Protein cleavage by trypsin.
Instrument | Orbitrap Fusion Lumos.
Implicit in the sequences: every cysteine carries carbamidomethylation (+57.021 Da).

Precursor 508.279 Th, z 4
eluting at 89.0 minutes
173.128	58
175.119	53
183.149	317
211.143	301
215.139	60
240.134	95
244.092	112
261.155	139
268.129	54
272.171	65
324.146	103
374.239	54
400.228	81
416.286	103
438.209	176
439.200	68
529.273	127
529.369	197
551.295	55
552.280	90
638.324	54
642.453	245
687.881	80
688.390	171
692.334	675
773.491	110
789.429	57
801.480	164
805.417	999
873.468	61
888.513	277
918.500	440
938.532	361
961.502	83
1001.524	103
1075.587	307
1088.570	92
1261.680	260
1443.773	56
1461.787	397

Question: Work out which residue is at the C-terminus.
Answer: K = lysine.

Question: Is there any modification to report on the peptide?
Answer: None.

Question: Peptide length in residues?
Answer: Number of residues: 18.

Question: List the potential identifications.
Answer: QGVGNLSIWHHLTNVLNK, 0.99

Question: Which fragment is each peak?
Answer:
* 261.155 = y2
* 268.129 = b3-NH3
* 374.239 = y3
* 438.209 = b5-H2O
* 439.200 = b5-NH3
* 551.295 = b6-H2O
* 552.280 = b6-NH3
* 638.324 = b7-H2O
* 687.881 = y11^2+
* 688.390 = y6
* 801.480 = y7
* 873.468 = y15^2+
* 938.532 = y8
* 1075.587 = y9
* 1261.680 = y10
* 1443.773 = b13
* 1461.787 = y12

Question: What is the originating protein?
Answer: Uncharacterized protein (g.19952, A0A1B6GMB1, Cuerna arida), residues 140 to 157.